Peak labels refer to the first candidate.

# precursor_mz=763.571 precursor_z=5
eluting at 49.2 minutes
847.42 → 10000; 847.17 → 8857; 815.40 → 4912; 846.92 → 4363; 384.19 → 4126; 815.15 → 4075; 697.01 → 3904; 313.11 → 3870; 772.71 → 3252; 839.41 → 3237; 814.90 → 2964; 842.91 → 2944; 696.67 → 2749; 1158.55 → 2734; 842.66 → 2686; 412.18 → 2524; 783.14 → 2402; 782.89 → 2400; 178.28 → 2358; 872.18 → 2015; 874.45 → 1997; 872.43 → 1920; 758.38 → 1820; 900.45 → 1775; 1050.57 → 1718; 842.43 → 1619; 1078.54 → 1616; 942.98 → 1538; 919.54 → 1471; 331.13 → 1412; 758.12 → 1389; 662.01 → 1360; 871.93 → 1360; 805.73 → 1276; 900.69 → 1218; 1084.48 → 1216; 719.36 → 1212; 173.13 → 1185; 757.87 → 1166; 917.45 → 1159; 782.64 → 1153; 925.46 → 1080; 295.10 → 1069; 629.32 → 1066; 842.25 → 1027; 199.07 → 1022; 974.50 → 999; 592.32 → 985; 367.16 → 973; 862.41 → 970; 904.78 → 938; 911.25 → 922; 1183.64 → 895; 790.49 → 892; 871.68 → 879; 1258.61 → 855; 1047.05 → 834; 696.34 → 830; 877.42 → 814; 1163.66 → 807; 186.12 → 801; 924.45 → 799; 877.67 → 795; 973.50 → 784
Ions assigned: 186.12: y2-H2O, 199.07: b2-H2O, 313.11: b3-H2O, 331.13: b3, 412.18: b4-H2O, 662.01: y17 3+, 719.36: y19 3+, 772.71: y20 3+, 790.49: y7, 805.73: y21 3+, 839.41: y22 3+, 872.43: y23 3+, 874.45: y15 2+, 904.78: y24 3+, 919.54: y8, 924.45: b8-H2O, 942.98: y16 2+, 1050.57: y9, 1078.54: y19 2+, 1084.48: b9-H2O, 1158.55: y20 2+, 1163.66: y10, 1258.61: y22 2+
Rank 1: ESNVQEVRC[Carbamidomethyl]PVTVC[Carbamidomethyl]GDVHGQFHDLMELFRIGGK, probability 90%
Elemental formula: C163H257N49O51S3 | Share of listed intensity explained: 30% | Bonds covered: 14 of 32 | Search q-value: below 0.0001

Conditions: The study's record names Homo sapiens and Mus musculus. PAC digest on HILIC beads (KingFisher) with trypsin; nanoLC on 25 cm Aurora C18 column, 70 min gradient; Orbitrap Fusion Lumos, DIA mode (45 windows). Experimental condition: genotype: JMJD5 catalytically dead mutant. Enzyme used for proteolysis: trypsin. Spectra from Orbitrap Fusion Lumos, fragmentation method HCD.